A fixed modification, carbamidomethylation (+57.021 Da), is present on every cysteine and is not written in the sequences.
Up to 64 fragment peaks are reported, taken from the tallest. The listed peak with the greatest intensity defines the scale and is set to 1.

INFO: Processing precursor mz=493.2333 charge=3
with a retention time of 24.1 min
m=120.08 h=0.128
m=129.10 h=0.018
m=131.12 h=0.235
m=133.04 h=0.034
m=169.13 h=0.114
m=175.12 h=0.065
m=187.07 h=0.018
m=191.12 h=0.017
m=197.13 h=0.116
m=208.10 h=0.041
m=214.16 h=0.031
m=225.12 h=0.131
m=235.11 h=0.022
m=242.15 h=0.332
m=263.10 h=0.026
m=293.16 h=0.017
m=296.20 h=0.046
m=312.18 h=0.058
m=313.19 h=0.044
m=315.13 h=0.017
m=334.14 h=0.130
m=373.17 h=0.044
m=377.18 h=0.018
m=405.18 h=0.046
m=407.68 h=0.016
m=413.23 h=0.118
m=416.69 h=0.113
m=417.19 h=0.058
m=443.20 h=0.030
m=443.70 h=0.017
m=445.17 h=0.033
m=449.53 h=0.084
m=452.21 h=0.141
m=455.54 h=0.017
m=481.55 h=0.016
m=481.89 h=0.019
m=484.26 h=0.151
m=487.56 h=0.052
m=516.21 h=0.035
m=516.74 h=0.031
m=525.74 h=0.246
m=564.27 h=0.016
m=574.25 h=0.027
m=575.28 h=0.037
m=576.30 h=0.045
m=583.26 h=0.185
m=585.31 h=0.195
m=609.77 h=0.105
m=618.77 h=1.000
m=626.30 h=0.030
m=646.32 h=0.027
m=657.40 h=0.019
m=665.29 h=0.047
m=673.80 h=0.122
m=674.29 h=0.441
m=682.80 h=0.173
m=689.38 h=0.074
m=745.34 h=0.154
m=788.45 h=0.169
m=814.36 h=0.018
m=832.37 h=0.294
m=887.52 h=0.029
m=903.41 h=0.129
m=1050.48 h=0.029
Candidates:
#1 LQADFASCTATHR: very high
Mods: only the fixed ones
Residues whose order the peaks leave open: none
Peak assignments:
mz,ion
175.12,y1
312.18,y2
413.23,y3
484.26,y4
585.31,y5
293.16,y5^2
745.34,y6
373.17,y6^2
832.37,y7
416.69,y7^2
903.41,y8
452.21,y8^2
1050.48,y9
525.74,y9^2
583.26,y10^2
618.77,y11^2
682.80,y12^2
455.54,y12^3
242.15,b2
313.19,b3
575.28,b5
646.32,b6
814.36,y7-18
407.68,y7-18^2
443.20,y8-18^2
443.70,y8-17^2
516.74,y9-18^2
574.25,y10-18^2
609.77,y11-18^2
673.80,y12-18^2
674.29,y12-17^2
225.12,b2-17
214.16,a2
487.56,parent-17^3
187.07,AD internal
235.11,DF-28 internal
263.10,DF internal
334.14,ADF internal
405.18,ADFA internal
120.08,imm. F
133.04,imm. C(cam)

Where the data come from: Conditions of this sample: run type: standard. Fragmentation by HCD. These are synthetic peptides, not a digest.